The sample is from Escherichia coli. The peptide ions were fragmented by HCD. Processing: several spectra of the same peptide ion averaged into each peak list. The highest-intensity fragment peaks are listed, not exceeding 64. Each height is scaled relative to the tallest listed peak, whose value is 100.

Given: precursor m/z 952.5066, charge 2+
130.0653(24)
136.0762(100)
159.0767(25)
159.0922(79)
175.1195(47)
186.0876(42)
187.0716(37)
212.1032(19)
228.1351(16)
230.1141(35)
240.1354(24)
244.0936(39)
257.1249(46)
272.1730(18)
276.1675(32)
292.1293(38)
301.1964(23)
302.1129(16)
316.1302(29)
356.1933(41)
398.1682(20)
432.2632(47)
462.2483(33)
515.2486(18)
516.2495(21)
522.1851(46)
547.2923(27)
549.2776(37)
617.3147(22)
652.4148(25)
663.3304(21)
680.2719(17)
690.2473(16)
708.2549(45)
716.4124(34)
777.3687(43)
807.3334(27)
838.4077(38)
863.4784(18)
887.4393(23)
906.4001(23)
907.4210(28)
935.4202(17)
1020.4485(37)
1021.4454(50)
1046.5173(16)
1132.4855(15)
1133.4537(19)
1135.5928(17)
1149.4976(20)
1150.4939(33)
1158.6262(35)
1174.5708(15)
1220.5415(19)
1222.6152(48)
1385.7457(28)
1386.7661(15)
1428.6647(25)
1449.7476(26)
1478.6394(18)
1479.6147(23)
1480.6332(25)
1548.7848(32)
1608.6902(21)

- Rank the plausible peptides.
  GQAVVNISNSAFPILM[+15.9949]AR
Conf.: 0.99
Runners-up: none

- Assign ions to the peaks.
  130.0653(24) unassigned
136.0762(100) unassigned
159.0767(25) unassigned
159.0922(79) unassigned
175.1195(47) y1
186.0876(42) b2
187.0716(37) unassigned
212.1032(19) unassigned
228.1351(16) unassigned
230.1141(35) unassigned
240.1354(24) unassigned
244.0936(39) unassigned
257.1249(46) b3
272.1730(18) unassigned
276.1675(32) unassigned
292.1293(38) unassigned
301.1964(23) unassigned
302.1129(16) unassigned
316.1302(29) unassigned
356.1933(41) b4
398.1682(20) unassigned
432.2632(47) unassigned
462.2483(33) unassigned
515.2486(18) unassigned
516.2495(21) unassigned
522.1851(46) unassigned
547.2923(27) unassigned
549.2776(37) unassigned
617.3147(22) unassigned
652.4148(25) y6-CH4SO
663.3304(21) unassigned
680.2719(17) unassigned
690.2473(16) unassigned
708.2549(45) unassigned
716.4124(34) y6
777.3687(43) unassigned
807.3334(27) unassigned
838.4077(38) unassigned
863.4784(18) y7
887.4393(23) unassigned
906.4001(23) unassigned
907.4210(28) unassigned
935.4202(17) unassigned
1020.4485(37) unassigned
1021.4454(50) unassigned
1046.5173(16) unassigned
1132.4855(15) unassigned
1133.4537(19) unassigned
1135.5928(17) y10
1149.4976(20) unassigned
1150.4939(33) unassigned
1158.6262(35) y11-CH4SO
1174.5708(15) unassigned
1220.5415(19) unassigned
1222.6152(48) y11
1385.7457(28) y13-CH4SO
1386.7661(15) y13-CH4SO isotope
1428.6647(25) unassigned
1449.7476(26) y13
1478.6394(18) unassigned
1479.6147(23) unassigned
1480.6332(25) unassigned
1548.7848(32) unassigned
1608.6902(21) unassigned

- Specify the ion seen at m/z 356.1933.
  The peak at m/z 356.1933 belongs to b4, i.e. the first 4 residues (GQAV), charge 1+.

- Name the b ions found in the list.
  b2, b3 and b4.